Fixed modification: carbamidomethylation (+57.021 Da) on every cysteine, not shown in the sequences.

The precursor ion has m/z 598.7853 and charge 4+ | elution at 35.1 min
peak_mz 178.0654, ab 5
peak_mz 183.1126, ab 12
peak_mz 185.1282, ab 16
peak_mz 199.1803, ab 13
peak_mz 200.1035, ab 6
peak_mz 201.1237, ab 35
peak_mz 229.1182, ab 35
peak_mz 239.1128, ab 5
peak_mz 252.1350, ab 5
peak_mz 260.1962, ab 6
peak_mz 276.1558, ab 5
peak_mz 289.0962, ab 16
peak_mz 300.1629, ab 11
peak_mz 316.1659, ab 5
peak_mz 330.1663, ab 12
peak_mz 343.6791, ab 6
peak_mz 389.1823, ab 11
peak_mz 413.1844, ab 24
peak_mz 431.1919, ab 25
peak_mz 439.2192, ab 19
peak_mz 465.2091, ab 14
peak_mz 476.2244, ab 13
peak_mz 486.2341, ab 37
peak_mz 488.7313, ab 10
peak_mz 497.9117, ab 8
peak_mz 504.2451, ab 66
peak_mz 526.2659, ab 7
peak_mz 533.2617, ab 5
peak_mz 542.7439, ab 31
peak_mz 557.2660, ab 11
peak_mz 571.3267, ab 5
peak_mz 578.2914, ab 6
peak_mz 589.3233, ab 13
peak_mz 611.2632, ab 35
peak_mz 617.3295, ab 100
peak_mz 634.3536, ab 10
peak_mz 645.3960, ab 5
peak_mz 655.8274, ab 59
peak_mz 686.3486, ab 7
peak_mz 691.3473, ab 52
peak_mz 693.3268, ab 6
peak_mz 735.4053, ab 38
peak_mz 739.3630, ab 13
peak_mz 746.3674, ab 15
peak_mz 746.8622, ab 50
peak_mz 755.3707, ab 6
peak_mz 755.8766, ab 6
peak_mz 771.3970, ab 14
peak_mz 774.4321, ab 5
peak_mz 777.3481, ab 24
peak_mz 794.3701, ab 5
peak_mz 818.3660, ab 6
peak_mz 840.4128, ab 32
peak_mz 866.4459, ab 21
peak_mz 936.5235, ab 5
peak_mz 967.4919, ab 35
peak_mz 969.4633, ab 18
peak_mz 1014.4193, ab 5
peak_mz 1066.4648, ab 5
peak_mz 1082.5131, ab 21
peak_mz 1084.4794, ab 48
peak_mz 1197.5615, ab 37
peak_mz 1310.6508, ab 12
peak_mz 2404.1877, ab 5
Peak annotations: 276.16 -> y(2) | 439.22 -> y(3) | 476.22 -> y(8)-H2O²⁺ | 542.74 -> y(9)²⁺ | 557.27 -> y(14)³⁺ | 611.26 -> y(5) | 655.83 -> y(11)²⁺ | 691.35 -> y(12)²⁺ | 739.36 -> y(6) | 746.37 -> y(13)-H2O²⁺ | 746.86 -> y(13)-NH3²⁺ | 755.37 -> y(13)²⁺ | 755.88 -> y(13)²⁺ M+1 | 840.41 -> y(7) | 1066.46 -> y(9)-H2O | 1084.48 -> y(9) | 1197.56 -> y(10) | 1310.65 -> y(11)
Assignment: (+42.01)-M(+15.99)YGISLCQAILDETKGDYEK
Conf.: probable
PTMs: acetylation on the N-terminus and oxidation on M1
Molecular formula: C103H162N24O37S2
Mass error: +6.1 ppm
Bonds covered: 11 of 19
Protein match: Annexin A1 (ANXA1, P04083)
Location: 318-337
Precursor neutral mass: 2391.112 Da
Probably co-isolated: LDTMNFDVIK, 2+, precursor 598.31. Ions: 229.12 -> b(2) | 260.20 -> y(2) | 330.17 -> b(3) | 735.41 -> y(6) | 866.45 -> y(7) | 967.49 -> y(8) | 1082.51 -> y(9)

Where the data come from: Source organism: Homo sapiens. Experimental condition: run type: fraction series; strain: MHCC97H; material: cells; health: hepatocellular carcinoma; method: Q Exactive, data-dependent LC-MS/MS; fraction: fraction 6. Precursors were fragmented using HCD.